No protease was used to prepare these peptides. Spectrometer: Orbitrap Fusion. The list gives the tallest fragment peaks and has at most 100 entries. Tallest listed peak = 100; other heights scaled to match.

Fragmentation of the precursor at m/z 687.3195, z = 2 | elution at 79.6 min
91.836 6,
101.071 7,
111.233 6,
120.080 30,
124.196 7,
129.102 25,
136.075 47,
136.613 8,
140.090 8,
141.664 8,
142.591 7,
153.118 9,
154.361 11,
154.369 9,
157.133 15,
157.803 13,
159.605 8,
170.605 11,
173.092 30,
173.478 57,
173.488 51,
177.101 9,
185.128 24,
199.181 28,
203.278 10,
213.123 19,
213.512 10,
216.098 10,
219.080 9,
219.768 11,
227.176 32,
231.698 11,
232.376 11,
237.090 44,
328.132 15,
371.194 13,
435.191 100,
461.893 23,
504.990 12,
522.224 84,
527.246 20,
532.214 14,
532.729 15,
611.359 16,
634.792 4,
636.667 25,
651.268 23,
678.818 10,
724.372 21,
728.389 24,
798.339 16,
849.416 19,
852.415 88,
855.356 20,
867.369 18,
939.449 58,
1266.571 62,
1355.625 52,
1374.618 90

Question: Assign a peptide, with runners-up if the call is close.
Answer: LLYEGFESPTM(ox)A (confidence 99%)

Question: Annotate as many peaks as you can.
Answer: 435.191: y4 | 852.415: b7 | 522.224: y5 | 1266.571: b11-H2O | 939.449: b8 | 136.075: Imm-Y | 237.090: y2 | 227.176: b2 | 120.080: Imm-F | 173.092: y2-CH4SO | 199.181: a2 | 651.268: y6 | 855.356: y8 | 798.339: y7 | 371.194: y4-CH4SO | 219.080: y2-H2O